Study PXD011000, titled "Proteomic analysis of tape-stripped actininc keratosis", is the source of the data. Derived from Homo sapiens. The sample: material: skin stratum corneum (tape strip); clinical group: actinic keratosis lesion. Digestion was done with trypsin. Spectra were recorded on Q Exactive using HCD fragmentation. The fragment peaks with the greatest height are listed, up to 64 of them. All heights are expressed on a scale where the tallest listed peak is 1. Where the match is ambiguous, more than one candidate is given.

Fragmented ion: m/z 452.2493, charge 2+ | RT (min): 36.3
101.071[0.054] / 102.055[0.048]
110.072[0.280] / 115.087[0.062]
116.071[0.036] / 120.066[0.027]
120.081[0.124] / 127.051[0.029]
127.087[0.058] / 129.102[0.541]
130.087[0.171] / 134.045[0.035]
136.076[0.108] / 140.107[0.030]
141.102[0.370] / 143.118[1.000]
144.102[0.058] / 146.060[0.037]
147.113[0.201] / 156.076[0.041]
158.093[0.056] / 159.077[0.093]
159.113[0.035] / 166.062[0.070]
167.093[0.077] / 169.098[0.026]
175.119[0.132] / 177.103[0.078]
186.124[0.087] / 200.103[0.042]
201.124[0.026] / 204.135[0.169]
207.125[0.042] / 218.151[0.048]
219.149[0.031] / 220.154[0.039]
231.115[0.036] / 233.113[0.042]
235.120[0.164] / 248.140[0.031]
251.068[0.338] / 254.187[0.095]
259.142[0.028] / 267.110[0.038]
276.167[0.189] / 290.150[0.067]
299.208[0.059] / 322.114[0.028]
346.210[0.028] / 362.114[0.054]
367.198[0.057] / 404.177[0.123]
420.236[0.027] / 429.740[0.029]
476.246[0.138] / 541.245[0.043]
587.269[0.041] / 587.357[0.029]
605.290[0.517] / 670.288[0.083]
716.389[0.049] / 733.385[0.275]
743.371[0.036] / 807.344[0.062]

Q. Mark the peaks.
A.
y1 +R: 175.119
y2 +T: 276.167
y4 +AE: 476.246
y5 +E: 605.290
y6 +K: 733.385
y6(2+): 367.198
b2 +[Carbamidomethyl]-LK: 299.208
y1-17: 158.093
y2-17: 259.142
a1: 143.118
Imm-E: 102.055

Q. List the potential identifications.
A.
1) [Carbamidomethyl]-LKEAETR: 85%

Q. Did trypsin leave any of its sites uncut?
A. 1 in total, after K2.

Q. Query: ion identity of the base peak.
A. m/z 143.118 corresponds to a1, i.e. the first residue (L), charge 1+, minus CO.

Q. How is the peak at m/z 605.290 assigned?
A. The peak at m/z 605.290 is assigned to y5, which represents the last 5 residues (EAETR), charge 1+.

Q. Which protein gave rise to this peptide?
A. Tropomyosin beta chain (TPM2, P07951), residues 232 to 238 (shared; other genes: 3).